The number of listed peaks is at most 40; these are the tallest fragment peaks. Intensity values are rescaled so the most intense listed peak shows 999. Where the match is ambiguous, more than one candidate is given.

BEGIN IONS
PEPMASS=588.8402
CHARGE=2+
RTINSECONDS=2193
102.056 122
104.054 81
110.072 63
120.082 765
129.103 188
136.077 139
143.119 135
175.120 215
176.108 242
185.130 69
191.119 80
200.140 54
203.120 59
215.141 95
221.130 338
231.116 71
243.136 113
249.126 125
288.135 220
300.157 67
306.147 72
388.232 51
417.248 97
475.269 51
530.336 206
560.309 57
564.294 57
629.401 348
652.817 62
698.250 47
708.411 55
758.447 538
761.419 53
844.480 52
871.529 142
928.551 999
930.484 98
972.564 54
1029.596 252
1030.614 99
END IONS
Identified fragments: y1 at 175.120; y3 at 417.248; y4 at 530.336; y5 at 629.401; y6 at 758.447; y7 at 871.529; y8 at 928.551; y9 at 1029.596; b2 at 249.126; b3 at 306.147; b2-18 at 231.116; b3-18 at 288.135; a2 at 221.130; internal-LE-28 at 215.141; internal-LE at 243.136; internal-GLE at 300.157; immonium E at 102.056; immonium F at 120.082
Rank 1: FTGLEVLLER
Reliability: 99%
Alternatives: n/a
Modifications: none | Elemental formula: C54H89N13O16 | Monoisotopic mass: 1175.6550 Da | Error: +9.2 ppm | Bonds covered: 8 of 9 | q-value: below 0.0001 | Protein match: Phosphate acetyltransferase (DEACI_0827, A0A8S0WQP3) | Protein positions: 3-12 | Taxon: Acididesulfobacillus acetoxydans | Stretches of unproven order: L8-E9

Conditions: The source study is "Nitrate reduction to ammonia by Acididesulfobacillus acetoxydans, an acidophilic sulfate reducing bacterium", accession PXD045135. Sample from Acididesulfobacillus acetoxydans. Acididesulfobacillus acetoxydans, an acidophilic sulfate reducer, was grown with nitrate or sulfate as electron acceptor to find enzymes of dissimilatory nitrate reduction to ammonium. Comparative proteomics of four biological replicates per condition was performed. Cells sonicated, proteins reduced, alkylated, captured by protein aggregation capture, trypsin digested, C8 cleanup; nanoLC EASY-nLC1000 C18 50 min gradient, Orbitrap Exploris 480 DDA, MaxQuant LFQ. Recorded for this sample: strain: DSM 29876; material: cells; medium: anoxic basal medium with glycerol and yeast extract; time: mid-exponential phase; treatment: nitrate as electron acceptor (20 mM nitrate). Proteins were subjected to digestion with trypsin. MS2 spectra: HCD, acquired on Orbitrap Exploris 480.